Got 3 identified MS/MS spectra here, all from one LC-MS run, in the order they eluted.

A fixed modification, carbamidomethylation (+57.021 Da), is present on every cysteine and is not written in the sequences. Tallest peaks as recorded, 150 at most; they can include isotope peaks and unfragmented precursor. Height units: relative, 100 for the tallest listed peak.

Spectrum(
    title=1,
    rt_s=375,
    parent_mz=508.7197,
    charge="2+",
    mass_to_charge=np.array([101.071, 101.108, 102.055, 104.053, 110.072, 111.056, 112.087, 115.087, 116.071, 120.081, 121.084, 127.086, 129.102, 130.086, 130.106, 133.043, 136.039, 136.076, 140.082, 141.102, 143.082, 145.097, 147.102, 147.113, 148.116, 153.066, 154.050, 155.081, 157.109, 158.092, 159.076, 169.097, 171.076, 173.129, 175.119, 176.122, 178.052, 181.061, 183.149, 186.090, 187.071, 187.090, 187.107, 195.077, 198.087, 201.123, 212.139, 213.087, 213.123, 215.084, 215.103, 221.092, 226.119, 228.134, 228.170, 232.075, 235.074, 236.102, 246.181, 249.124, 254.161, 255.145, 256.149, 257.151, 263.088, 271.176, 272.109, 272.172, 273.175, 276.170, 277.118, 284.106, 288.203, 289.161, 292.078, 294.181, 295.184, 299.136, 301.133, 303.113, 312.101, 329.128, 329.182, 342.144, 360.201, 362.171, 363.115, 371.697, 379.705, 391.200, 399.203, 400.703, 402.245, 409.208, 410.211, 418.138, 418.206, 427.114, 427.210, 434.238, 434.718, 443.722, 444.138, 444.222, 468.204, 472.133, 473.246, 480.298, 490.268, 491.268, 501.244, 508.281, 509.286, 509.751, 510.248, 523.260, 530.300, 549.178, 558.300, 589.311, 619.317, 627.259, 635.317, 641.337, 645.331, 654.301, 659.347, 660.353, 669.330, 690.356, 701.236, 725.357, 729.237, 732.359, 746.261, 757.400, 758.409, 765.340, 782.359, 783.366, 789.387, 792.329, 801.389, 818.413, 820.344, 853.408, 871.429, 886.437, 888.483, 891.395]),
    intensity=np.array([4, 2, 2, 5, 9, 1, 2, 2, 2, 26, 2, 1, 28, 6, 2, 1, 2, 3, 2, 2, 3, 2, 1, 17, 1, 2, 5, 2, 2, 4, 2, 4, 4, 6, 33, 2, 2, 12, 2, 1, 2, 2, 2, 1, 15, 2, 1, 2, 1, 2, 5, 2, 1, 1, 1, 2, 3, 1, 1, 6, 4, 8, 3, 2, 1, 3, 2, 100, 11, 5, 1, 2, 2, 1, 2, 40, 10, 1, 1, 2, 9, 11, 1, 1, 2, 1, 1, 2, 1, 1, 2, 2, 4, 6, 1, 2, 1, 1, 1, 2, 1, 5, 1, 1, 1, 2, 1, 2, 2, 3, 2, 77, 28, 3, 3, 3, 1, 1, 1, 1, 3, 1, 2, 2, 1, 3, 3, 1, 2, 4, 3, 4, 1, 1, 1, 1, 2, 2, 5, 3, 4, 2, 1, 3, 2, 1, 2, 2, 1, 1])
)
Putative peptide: SM[Oxidation]QMYANR, 0.90
Peak identities: 101.07: immonium Q, 104.05: immonium M, 112.09: immonium R-NH3, 136.08: immonium Y, 157.11: y1-H2O, 158.09: y1-NH3, 171.08: b2-CH4SO, 175.12: y1, 176.12: y1 isotope, 235.07: b2, 289.16: y2, 299.14: b3-CH4SO, 360.20: y3, 523.26: y4, 654.30: y5, 765.34: y6-NH3, 782.36: y6, 783.37: y6 isotope

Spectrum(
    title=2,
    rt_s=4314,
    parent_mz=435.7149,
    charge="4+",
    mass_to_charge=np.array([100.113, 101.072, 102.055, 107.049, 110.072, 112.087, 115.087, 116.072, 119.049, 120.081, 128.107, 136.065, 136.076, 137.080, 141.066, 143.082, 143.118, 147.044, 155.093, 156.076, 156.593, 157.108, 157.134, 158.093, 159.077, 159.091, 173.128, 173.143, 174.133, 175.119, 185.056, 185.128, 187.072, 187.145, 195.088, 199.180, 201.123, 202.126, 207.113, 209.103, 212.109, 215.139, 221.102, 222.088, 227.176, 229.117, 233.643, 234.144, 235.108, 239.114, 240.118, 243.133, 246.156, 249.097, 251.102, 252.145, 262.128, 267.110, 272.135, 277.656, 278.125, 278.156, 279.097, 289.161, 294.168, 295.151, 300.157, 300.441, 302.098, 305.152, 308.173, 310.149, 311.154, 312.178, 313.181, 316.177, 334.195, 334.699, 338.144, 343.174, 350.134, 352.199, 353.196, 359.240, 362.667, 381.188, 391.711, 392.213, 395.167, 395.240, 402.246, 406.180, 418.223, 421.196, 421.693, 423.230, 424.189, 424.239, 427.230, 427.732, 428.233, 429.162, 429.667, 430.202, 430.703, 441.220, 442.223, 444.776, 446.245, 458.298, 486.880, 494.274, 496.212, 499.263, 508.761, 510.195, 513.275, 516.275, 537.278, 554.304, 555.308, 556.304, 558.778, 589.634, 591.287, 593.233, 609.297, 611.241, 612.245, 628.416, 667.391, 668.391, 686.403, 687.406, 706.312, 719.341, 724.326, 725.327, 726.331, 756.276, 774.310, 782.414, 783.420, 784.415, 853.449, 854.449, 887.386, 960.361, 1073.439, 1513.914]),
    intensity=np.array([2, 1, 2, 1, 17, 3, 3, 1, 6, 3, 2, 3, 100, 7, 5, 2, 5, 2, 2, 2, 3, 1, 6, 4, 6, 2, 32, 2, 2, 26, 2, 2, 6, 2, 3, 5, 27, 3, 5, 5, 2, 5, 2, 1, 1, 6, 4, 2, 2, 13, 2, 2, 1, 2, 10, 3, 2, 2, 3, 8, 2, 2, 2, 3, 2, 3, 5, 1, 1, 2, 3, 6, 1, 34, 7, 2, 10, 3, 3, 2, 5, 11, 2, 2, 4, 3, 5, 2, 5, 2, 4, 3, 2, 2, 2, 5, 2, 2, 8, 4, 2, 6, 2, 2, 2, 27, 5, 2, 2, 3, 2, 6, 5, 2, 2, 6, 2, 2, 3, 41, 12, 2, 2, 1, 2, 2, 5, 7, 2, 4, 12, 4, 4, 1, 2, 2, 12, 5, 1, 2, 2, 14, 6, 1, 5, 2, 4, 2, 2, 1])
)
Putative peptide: LTHAADDYADILEHR, 0.99
Peak identities: 102.06: immonium E, 110.07: immonium H, 112.09: immonium R-NH3, 115.09: internal AA-CO, 136.08: immonium Y, 137.08: immonium Y isotope, 143.08: internal AA, 156.59: y2^2, 157.11: y1-H2O, 158.09: y1-NH3, 159.08: internal AD-CO, 175.12: y1, 187.07: internal AD, 187.15: a2, 199.18: internal IL-CO, 201.12: internal DI-CO, 202.13: internal DI-CO isotope, 207.11: internal YA-CO, 209.10: internal HA, 212.11: y3-H2O^2, 215.14: b2, 221.10: internal TH-H2O, 227.18: internal IL, 229.12: internal DI, 235.11: internal YA, 239.11: internal TH, 240.12: internal TH isotope, 243.13: internal LE, 249.10: internal EH-H2O, 251.10: internal DY-CO, 267.11: internal EH, 277.66: y4^2, 278.16: y4^2 isotope, 279.10: internal DY, 294.17: y2-H2O, 295.15: y2-NH3, 300.16: internal ADI, 302.10: internal ADD, 305.15: b6^2, 310.15: internal THA, 311.15: internal THA isotope, 312.18: y2, 313.18: y2 isotope, 334.20: y5^2, 334.70: y5^2 isotope, 350.13: internal DYA, 352.20: b3, 362.67: b7^2, 381.19: internal THAA, 391.71: y6^2, 392.21: y6^2 isotope, 395.17: internal HAAD, 395.24: a4, 418.22: y7-H2O^2, 423.23: b4, 424.19: y3-NH3, 427.23: y7^2, 427.73: y7^2 isotope, 428.23: y7^2 2nd isotope, 441.22: y3, 442.22: y3 isotope, 494.27: b5, 508.76: y8^2, 537.28: y4-NH3, 554.30: y4, 555.31: y4 isotope, 591.29: b6-H2O, 609.30: b6, 667.39: y5, 668.39: y5 isotope, 706.31: b7-H2O, 724.33: b7, 725.33: b7 isotope, 726.33: b7 2nd isotope, 782.41: y6, 783.42: y6 isotope, 853.45: y7, 854.45: y7 isotope, 887.39: b8

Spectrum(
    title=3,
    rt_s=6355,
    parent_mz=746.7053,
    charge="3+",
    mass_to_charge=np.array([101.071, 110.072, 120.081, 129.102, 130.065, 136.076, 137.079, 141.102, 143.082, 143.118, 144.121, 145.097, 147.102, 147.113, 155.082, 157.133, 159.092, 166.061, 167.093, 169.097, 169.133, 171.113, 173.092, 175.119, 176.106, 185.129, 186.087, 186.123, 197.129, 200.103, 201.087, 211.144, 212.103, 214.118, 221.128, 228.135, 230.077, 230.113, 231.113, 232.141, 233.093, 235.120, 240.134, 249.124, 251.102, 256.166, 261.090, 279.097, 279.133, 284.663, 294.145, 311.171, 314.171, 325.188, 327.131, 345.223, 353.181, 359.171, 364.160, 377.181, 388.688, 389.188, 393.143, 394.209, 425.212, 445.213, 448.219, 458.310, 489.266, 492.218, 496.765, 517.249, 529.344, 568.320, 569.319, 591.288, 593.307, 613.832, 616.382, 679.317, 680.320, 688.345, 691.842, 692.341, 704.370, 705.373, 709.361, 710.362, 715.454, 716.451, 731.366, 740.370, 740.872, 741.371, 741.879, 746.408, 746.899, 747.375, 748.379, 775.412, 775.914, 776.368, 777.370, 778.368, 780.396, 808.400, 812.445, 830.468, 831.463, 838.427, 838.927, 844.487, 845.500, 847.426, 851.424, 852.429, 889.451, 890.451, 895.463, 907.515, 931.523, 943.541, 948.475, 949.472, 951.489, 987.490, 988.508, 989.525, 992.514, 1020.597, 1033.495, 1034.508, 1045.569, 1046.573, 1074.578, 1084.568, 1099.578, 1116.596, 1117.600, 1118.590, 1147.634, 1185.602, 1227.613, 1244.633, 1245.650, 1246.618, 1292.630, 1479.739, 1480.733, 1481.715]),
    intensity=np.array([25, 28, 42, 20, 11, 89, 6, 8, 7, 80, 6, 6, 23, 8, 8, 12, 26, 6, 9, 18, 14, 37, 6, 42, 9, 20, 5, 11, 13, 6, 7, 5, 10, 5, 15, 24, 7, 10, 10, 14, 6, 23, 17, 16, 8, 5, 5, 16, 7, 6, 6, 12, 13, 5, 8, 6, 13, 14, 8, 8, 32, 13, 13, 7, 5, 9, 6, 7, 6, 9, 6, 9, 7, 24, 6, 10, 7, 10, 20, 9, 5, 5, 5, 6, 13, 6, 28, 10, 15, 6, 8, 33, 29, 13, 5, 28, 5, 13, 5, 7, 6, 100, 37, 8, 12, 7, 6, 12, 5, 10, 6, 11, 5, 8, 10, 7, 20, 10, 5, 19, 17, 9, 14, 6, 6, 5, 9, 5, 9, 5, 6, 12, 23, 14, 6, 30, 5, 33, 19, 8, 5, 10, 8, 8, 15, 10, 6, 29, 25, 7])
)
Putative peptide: AVYDNPVPHEQVLPGGFQDR, 0.90
Peak identities: 101.07: immonium Q, 110.07: immonium H, 120.08: immonium F, 136.08: immonium Y, 137.08: immonium Y isotope, 143.12: a2, 144.12: a2 isotope, 171.11: b2, 175.12: y1, 212.10: internal PGG, 311.17: internal NPV, 325.19: internal LPGG, 327.13: internal DNP, 359.17: internal PGGF, 364.16: internal PHE, 388.69: y7^2, 389.19: y7^2 isotope, 393.14: internal YDN, 492.22: internal PHEQ, 591.29: internal PHEQV, 679.32: y6, 680.32: y6 isotope, 688.35: internal PVPHEQ, 691.84: y12^2, 692.34: y12^2 isotope, 704.37: internal PHEQVL, 705.37: internal PHEQVL isotope, 731.37: y13-H2O^2, 740.37: y13^2, 740.87: y13^2 isotope, 741.37: y13^2 2nd isotope, 776.37: y7, 777.37: y7 isotope, 778.37: y7 2nd isotope, 780.40: b14^2, 838.43: y15^2, 838.93: y15^2 isotope, 889.45: y8, 890.45: y8 isotope, 1227.61: y11-H2O, 1479.74: y13, 1480.73: y13 isotope
Probable second peptide in the scan: FTQANSEVSALLGR (2+, m/z 746.89): 232.14: y2, 249.12: b2, 345.22: y3, 377.18: b3, 448.22: b4, 458.31: y4, 529.34: y5, 616.38: y6, 844.49: y8, 931.52: y9, 1045.57: y10, 1116.60: y11

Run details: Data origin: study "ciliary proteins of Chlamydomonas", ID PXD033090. The biological material was derived from Chlamydomonas reinhardtii. Experimental condition: strain: 21gr (CC-1690, mt+); genotype: wild type; material: cilia. Protein digestion was performed with trypsin. Mass spectrometer: Q Exactive HF. Fragmentation method: HCD.